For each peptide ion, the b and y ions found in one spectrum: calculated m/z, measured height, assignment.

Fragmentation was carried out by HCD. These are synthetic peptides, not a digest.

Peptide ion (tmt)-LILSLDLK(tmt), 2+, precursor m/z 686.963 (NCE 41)
1. mz:343.254 y:100 id:b1
2. mz:489.360 y:76 id:y2
3. mz:456.338 y:67 id:b2
4. mz:376.276 y:38 id:y1
5. mz:884.565 y:37 id:b6
6. mz:569.422 y:30 id:b3
7. mz:804.503 y:26 id:y5
8. mz:656.454 y:24 id:b4
9. mz:917.587 y:22 id:y6
10. mz:604.387 y:21 id:y3
11. mz:717.471 y:13 id:y4
12. mz:1030.671 y:12 id:y7
13. mz:769.539 y:5 id:b5
14. mz:997.649 y:5 id:b7

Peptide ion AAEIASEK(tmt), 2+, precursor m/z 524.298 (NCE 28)
1. mz:663.387 y:100 id:y4
2. mz:592.350 y:87 id:y3
3. mz:272.124 y:58 id:b3
4. mz:376.276 y:39 id:y1
5. mz:143.081 y:30 id:b2
6. mz:505.318 y:24 id:y2
7. mz:776.472 y:22 id:y5
8. mz:385.208 y:14 id:b4
9. mz:456.245 y:5 id:b5
10. mz:905.514 y:3 id:y6
11. mz:332.197 y:2 id:y4(2+)
12. mz:388.739 y:2 id:y5(2+)
13. mz:543.277 y:1 id:b6

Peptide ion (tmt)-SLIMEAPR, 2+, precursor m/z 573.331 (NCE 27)
1. mz:343.209 y:100 id:y3
2. mz:175.119 y:66 id:y1
3. mz:803.453 y:51 id:b5
4. mz:874.491 y:23 id:b6
5. mz:543.370 y:16 id:b3
6. mz:272.172 y:13 id:y2
7. mz:317.202 y:13 id:b1
8. mz:674.411 y:12 id:b4
9. mz:430.286 y:10 id:b2
10. mz:603.292 y:8 id:y5
11. mz:716.376 y:6 id:y6
12. mz:829.460 y:6 id:y7
13. mz:971.543 y:6 id:b7
14. mz:472.251 y:4 id:y4

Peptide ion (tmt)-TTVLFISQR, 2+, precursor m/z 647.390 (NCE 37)
1. mz:175.119 y:100 id:y1
2. mz:644.418 y:80 id:b4
3. mz:791.486 y:78 id:b5
4. mz:963.562 y:39 id:y8
5. mz:531.334 y:36 id:b3
6. mz:763.446 y:21 id:y6
7. mz:904.570 y:19 id:b6
8. mz:432.266 y:17 id:b2
9. mz:331.218 y:16 id:b1
10. mz:991.603 y:15 id:b7
11. mz:650.362 y:14 id:y5
12. mz:862.515 y:12 id:y7
13. mz:303.178 y:8 id:y2
14. mz:390.210 y:8 id:y3

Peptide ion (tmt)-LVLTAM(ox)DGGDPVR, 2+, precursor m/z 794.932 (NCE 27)
1. mz:371.240 y:100 id:y3
2. mz:600.310 y:28 id:y6
3. mz:1218.624 y:17 id:b10
4. mz:343.254 y:16 id:b1
5. mz:442.323 y:15 id:b2
6. mz:175.119 y:10 id:y1
7. mz:555.407 y:10 id:b3
8. mz:989.554 y:9 id:b7
9. mz:656.454 y:5 id:b4
10. mz:1034.457 y:4 id:y10
11. mz:1147.541 y:4 id:y11
12. mz:1246.610 y:4 id:y12
13. mz:727.492 y:3 id:b5
14. mz:933.409 y:2 id:y9
15. mz:715.337 y:1 id:y7
16. mz:874.527 y:1 id:b6
17. mz:1414.745 y:1 id:b12

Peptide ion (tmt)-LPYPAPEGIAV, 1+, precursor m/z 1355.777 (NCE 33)
1. mz:343.254 y:100 id:b1
2. mz:603.370 y:99 id:b3
3. mz:585.324 y:72 id:y6
4. mz:771.460 y:67 id:b5
5. mz:753.414 y:59 id:y8
6. mz:1013.530 y:41 id:y10
7. mz:440.307 y:21 id:b2
8. mz:1054.577 y:13 id:b8
9. mz:1167.661 y:12 id:b9
10. mz:997.556 y:11 id:b7
11. mz:916.477 y:8 id:y9
12. mz:1238.698 y:7 id:b10
13. mz:700.423 y:6 id:b4
14. mz:656.361 y:4 id:y7
15. mz:189.123 y:2 id:y2
16. mz:359.229 y:1 id:y4